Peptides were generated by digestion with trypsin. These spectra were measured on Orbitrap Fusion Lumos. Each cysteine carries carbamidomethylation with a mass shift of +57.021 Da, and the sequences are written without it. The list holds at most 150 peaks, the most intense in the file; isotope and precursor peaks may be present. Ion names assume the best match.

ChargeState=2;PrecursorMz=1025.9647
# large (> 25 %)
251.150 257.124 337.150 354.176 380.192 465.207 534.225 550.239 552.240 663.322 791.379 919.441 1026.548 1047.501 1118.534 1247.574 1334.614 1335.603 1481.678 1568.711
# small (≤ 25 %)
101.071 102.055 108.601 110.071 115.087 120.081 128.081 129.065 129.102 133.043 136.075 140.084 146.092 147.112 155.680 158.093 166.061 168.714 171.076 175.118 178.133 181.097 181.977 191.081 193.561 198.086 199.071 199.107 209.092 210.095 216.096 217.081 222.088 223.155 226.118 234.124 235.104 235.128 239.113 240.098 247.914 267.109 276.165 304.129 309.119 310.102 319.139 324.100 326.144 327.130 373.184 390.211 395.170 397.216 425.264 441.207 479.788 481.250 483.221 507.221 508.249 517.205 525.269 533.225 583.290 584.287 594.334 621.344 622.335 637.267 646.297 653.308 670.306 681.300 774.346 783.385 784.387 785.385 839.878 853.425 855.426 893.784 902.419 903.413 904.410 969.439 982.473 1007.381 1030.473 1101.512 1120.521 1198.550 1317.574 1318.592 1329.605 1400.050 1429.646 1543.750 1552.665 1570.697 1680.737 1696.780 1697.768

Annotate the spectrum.
y1 175.118 | y2 276.165 | y3 390.211 | y4 550.239 | y5 663.322 | y6 791.379 | y7 919.441 | y8 1047.501 | y9 1118.534 | y10 1247.574 | y11 1334.614 | y12 1481.678 | y13 1568.711 | y14 1696.780 | b4 483.221 | y1-NH3 158.093 | y3-NH3 373.184 | y5-NH3 646.297 | y6-NH3 774.346 | y7-NH3 902.419 | y8-NH3 1030.473 | y9-NH3 1101.512 | y11-NH3 1317.574 | y14-H2O 2+ 839.878 | y15-NH3 2+ 904.410 | b2-H2O 209.092 | b3-H2O 337.150 | b4-H2O 465.207 | b5-H2O 552.240 | a1 102.055 | a2 199.107 | internal-QS-H2O 198.086 | internal-SE-H2O 199.071 | internal-QS 216.096 | internal-SE 217.081 | internal-PQ 226.118 | internal-QQ 257.124 | internal-PQQ 354.176 | internal-PQQS 441.207 | Imm-Q 101.071 | Imm-F 120.081 | Imm-C(cam) 133.043 | b2-H2O isotope 210.095

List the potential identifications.
EPQQSFSEAQQQLCNTR
How sure: 99%